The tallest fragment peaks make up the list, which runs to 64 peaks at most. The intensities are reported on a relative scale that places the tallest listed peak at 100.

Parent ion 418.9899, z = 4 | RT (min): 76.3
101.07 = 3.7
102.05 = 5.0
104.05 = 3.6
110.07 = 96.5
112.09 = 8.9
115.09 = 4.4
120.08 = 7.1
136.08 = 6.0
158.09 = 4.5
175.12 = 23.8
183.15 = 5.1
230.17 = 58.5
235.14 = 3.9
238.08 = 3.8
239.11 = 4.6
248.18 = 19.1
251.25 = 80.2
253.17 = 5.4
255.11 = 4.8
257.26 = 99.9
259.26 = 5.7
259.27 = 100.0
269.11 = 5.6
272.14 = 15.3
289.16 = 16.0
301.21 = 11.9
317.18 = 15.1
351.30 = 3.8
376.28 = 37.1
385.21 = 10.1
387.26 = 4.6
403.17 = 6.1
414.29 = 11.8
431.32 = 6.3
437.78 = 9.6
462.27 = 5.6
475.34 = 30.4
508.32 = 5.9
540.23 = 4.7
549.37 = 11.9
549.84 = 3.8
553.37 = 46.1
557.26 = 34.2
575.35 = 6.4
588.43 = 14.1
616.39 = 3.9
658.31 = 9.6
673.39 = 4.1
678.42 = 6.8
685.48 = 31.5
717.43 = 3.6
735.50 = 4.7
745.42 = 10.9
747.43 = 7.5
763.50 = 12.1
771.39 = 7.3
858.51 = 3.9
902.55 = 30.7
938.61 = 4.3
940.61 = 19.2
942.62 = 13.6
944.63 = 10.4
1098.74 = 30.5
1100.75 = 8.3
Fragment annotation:
175.12 → y1
289.16 → y2
557.26 → y4
658.31 → y5
771.39 → y6
387.26 → b2++
902.55 → b3
508.32 → b4++
462.27 → b7+++
158.09 → y1-NH3
272.14 → y2-NH3
403.17 → y3-NH3
540.23 → y4-NH3
549.84 → b5-H2O++
102.05 → immonium E
104.05 → immonium M
110.07 → immonium H
112.09 → immonium R-NH3
230.17 → whole tag
Sequence: [+229.1629]-K[+229.1629]WELTHMNR
Confidence in the match: very high, 99%
Alternative assignments: none found
Modified residues: a TMT 6/10/11-plex tag on the N-terminus and a TMT 6/10/11-plex tag on K1
Cleavages seen: 6 of 8
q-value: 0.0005
From protein: Uncharacterized protein (MGAL_10B063965, A0A8B6E9W8)
Protein positions: 346-354
Organism: Mytilus galloprovincialis
Precursor neutral mass: 1671.930 Da

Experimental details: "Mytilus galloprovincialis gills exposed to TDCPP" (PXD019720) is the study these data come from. Origin (species): Mytilus galloprovincialis. Recorded for this sample: run type: fraction series; material: gills; mixed conditions: control, solvent control (acetone) and TDCPP 10 µg/L at 7 and 28 days; extract: high pH reversed-phase peptide fraction; fraction: fraction 8. Protease: trypsin. Spectrometer: LTQ Orbitrap Elite.